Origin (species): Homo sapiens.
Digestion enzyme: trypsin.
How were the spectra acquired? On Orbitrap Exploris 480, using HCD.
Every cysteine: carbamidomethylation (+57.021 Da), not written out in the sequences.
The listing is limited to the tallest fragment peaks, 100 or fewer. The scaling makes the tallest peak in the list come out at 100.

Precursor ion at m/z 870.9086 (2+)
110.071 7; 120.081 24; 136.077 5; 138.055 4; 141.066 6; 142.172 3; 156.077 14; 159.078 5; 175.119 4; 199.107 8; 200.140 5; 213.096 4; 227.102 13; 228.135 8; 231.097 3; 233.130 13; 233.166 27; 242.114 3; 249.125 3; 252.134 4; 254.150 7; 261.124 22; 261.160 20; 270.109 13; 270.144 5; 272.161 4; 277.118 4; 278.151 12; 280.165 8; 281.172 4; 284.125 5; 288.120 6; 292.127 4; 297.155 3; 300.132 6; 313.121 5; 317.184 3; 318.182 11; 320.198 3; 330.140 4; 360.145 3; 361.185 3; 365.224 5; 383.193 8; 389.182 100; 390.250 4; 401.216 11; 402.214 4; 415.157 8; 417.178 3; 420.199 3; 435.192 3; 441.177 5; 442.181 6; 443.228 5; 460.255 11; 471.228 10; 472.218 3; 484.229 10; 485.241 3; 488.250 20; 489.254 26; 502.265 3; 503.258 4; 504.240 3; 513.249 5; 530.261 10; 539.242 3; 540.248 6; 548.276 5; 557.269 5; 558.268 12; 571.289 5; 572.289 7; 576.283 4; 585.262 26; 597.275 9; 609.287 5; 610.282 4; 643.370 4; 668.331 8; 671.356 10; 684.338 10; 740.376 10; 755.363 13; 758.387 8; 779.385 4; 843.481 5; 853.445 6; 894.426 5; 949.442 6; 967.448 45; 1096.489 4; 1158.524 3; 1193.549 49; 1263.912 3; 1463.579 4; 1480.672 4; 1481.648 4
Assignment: FLGTEPEPDAVGLDSGH
Conf.: 0.99
Modified residues: none
Share of listed intensity explained: 43%
Protein: Thiosulfate sulfurtransferase (TST, Q16762)
Protein positions: 188-204
Observed mass: 1739.803 Da
Specificity: one end was not made by the enzyme
Order not fixed by the main ion series: F1-L2, T4-E5, P8-D9, G12-L13
Identified fragments: y_12 (1193.549); y_10 (967.448); a_2 (233.166); y_6 (585.262); imm F (120.081); b_2 (261.160); y_1 (156.077); y_8 (755.363); internal GTE-H2O (270.109); b_3 (318.182); b_4-H2O (401.216); y_10^2 (484.229); b_5-H2O (530.261); y_7 (684.338); y_12^2 (597.275); y_4 (415.157); internal PDAV (383.193); internal AVG (228.135); internal LGT-H2O (254.150); imm H (110.071); internal GTE (288.120); y_3 (300.132); y_10-H2O (949.442); internal PEPDAV (609.287); internal PDA (284.125); b_5 (548.276); y_2 (213.096); internal LGT (272.161); y_11 (1096.489); y_15 (1480.672)